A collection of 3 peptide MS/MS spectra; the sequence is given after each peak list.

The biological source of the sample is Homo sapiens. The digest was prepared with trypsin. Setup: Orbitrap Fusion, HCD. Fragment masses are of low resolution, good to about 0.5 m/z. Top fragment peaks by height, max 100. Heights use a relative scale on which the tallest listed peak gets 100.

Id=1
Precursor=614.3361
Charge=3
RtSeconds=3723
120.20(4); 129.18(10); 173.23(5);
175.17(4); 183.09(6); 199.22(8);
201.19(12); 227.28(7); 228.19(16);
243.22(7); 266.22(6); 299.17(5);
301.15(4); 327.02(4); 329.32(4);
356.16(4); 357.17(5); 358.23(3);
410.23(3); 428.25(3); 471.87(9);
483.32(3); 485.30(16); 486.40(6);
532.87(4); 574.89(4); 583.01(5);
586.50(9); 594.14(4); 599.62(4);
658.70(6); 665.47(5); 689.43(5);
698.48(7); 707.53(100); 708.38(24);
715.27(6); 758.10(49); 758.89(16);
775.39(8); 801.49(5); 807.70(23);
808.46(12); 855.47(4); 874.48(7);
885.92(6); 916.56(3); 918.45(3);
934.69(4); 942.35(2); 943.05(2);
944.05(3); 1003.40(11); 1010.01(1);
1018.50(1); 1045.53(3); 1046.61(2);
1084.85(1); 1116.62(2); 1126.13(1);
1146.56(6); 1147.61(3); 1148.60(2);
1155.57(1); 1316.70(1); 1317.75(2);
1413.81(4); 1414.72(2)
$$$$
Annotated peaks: y6+ at 801.49 | y7+ at 916.56 | y8+ at 1045.53 | y9+ at 1146.56 | y11+ at 1316.70 | y12+ at 1413.81 | y12++ at 707.53 | y12+++ at 471.87 | y13++ at 758.10 | y14++ at 807.70 | b3+ at 228.19 | b5+ at 428.25 | y2-NH3+ at 201.19 | y3-NH3+ at 357.17 | b5-H2O+ at 410.23 | b2+ or y1-H2O+ at 129.18 | y8+ isotope at 1046.61 | y9+ isotope at 1147.61 | y12+ isotope at 1414.72
Proposed peptide: AGVVTPGITEDQLWRAK
Probability: 99%

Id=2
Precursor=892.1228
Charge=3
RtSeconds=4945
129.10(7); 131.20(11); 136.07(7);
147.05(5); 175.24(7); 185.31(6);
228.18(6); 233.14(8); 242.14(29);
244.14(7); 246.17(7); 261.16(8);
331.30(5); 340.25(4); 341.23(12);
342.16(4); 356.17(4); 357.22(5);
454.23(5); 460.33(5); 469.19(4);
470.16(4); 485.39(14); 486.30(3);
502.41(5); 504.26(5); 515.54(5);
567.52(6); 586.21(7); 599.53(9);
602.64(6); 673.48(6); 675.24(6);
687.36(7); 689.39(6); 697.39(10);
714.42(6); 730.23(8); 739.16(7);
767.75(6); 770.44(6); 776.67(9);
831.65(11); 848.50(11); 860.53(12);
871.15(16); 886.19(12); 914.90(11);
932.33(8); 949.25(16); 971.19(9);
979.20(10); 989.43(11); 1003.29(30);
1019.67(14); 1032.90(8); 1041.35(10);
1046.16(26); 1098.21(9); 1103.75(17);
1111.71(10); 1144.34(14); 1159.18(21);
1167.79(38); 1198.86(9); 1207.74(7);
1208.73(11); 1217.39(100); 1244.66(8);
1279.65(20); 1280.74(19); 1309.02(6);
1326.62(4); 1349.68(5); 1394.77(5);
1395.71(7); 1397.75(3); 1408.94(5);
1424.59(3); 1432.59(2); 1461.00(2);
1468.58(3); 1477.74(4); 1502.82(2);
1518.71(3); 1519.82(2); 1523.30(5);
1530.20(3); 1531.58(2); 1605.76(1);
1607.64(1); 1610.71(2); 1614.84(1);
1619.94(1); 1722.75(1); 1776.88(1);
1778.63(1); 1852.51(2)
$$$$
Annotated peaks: y1+ at 147.05 | y2+ at 246.17 | y4+ at 502.41 | y12+ at 1477.74 | y16++ at 989.43 | y17++ at 1046.16 | y18++ at 1103.75 | y19++ at 1167.79 | y20++ at 1217.39 | b2+ at 242.14 | b3+ at 341.23 | b4+ at 469.19 | b6+ at 697.39 | b10++ at 599.53 | b11+ at 1326.62 | y1-H2O+ at 129.10 | y2-H2O+ at 228.18 | y3-NH3+ at 357.22 | y4-NH3+ at 485.39 | y15-H2O++ at 914.90 | precursor-H2O+++ at 886.19 | y4-NH3+ isotope at 486.30
Proposed peptide: IQVQDLMQQLEKQNSEMEQKVK
Probability: 99%

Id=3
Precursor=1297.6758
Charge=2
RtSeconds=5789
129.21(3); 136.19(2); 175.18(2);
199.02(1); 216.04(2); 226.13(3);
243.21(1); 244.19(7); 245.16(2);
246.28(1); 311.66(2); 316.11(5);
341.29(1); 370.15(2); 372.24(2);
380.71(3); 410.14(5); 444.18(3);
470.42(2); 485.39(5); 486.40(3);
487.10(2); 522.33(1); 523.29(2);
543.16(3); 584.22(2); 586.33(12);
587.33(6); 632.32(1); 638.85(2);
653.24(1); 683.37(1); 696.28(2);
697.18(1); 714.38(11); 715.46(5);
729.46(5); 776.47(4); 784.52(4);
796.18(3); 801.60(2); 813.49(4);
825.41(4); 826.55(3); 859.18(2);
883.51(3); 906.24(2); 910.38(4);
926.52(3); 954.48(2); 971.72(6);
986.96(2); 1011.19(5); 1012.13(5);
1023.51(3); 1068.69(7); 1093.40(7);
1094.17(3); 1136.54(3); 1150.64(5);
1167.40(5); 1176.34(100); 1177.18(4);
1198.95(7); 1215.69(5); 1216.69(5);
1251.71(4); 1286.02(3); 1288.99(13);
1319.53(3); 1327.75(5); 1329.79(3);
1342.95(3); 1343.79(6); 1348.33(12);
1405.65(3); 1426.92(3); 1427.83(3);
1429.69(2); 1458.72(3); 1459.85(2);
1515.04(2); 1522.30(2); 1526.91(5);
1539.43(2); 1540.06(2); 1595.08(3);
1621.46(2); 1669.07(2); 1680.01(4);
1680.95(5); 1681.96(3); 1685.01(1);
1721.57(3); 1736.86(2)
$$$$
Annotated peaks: y2+ at 244.19 | y7+ at 729.46 | y10+ at 1068.69 | y11+ at 1215.69 | y12+ at 1343.79 | y13+ at 1458.72 | y20++ at 1150.64 | b3+ at 410.14 | b4+ at 523.29 | b7+ at 910.38 | b8+ at 1023.51 | b9+ at 1136.54 | b10+ at 1251.71 | b12+ at 1526.91 | b20++ at 1176.34 | y1-H2O+ at 129.21 | y2-H2O+ at 226.13 | precursor-H2O++ at 1288.99 | y11+ isotope at 1216.69 | y13+ isotope at 1459.85
Proposed peptide: FFDLQMQLLDKFPIEGGQKDPK
Probability: 99%